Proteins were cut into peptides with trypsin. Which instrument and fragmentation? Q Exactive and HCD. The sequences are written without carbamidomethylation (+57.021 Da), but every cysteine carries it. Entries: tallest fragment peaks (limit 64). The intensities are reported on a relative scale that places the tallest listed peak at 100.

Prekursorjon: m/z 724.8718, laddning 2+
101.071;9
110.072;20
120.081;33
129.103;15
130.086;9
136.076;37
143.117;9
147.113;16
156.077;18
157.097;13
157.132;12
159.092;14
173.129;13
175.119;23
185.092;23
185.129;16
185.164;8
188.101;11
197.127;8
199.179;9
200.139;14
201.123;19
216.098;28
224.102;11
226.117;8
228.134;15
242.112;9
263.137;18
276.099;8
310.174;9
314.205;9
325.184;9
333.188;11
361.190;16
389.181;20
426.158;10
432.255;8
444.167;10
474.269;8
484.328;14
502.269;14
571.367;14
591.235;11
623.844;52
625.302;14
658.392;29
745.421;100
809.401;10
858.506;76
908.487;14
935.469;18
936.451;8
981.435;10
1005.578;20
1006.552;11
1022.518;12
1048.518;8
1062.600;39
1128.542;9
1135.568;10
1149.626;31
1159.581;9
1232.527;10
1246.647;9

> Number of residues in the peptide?
Length: 14 residues.

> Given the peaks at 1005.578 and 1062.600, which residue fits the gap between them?
Here the gap is 57.022, a match for glycine (G) with its residue mass of 57.021.

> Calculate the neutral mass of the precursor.
In daltons, 1447.729, from (m/z − 1.00728) × 2.

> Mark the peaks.
mz,ion
175.12,y(1)
484.33,y(4)
571.37,y(5)
658.39,y(6)
745.42,y(7)
858.51,y(8)
1005.58,y(9)
1062.60,y(10)
1149.63,y(11)
623.84,y(12)²⁺
444.17,b(5)
591.24,b(6)
426.16,b(5)-H2O
157.10,int(SP-CO)
173.13,int(LS-CO)
185.09,int(SP)
197.13,int(PV)
201.12,int(LS)
224.10,int(PSG-H2O)
242.11,int(PSG)
389.18,int(PSGF)
502.27,int(PSGFL)
120.08,imm. F

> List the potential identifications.
DSPSGFLSSSPVLR (99%)

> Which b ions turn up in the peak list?
b5 and b6.

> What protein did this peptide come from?
Family with sequence similarity 117 member A (FAM117A, A0A8V1ADX1, Gallus gallus), residues 189 to 202.

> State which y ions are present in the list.
y1, y4, y5, y6, y7, y8, y9, y10, y11 and y12.

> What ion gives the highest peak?
m/z 745.421 = y(7); the last 7 residues (SSSPVLR), charge 1+.